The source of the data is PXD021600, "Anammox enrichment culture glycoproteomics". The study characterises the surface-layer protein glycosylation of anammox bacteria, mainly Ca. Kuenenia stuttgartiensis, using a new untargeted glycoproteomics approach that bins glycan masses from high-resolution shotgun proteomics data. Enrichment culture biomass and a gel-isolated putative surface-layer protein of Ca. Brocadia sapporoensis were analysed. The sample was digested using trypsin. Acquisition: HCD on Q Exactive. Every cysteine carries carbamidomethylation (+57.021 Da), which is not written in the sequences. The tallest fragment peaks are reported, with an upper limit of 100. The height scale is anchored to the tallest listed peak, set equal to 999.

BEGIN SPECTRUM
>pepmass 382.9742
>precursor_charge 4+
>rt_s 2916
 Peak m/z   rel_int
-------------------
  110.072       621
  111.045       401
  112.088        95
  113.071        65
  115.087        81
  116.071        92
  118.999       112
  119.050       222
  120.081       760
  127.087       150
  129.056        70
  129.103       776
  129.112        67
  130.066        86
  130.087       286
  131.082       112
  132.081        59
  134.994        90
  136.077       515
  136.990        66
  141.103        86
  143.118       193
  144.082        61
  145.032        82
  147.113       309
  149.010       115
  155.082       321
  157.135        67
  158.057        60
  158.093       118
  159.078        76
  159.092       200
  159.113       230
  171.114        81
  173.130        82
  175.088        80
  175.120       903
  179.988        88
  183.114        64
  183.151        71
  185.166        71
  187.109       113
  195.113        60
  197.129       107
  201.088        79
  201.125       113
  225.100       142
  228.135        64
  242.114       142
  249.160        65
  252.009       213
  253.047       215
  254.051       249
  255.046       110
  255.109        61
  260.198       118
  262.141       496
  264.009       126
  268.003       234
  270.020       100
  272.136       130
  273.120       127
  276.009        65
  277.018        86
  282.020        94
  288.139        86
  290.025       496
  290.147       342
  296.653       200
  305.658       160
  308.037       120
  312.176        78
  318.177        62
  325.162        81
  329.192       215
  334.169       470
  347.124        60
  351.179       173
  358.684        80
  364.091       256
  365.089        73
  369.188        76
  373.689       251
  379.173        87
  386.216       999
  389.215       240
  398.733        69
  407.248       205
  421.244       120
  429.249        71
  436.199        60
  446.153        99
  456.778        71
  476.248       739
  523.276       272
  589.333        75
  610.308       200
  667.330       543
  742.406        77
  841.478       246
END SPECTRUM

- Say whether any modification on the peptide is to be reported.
  No.

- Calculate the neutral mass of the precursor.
  From (m/z − 1.00728) × 4 we get 1527.868 Da.

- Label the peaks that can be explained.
  112.09 = Imm-R-NH3 | 158.09 = y1-NH3 | 175.12 = y1 | 195.11 = y3^2+ | 272.14 = y2-H2O | 273.12 = y2-NH3 | 290.15 = y2 | 389.22 = y3 | 421.24 = b8^2+ | 429.25 = b4 | 476.25 = y4 | 589.33 = y5 | 742.41 = b7 | 841.48 = b8

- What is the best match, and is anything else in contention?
  KGDKIEAVVLSVDR
Probability: 99%

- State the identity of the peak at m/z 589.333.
  m/z 589.333: y5, the last 5 residues (LSVDR), charge 1+.

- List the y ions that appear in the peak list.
  y1, y2, y3, y4 and y5.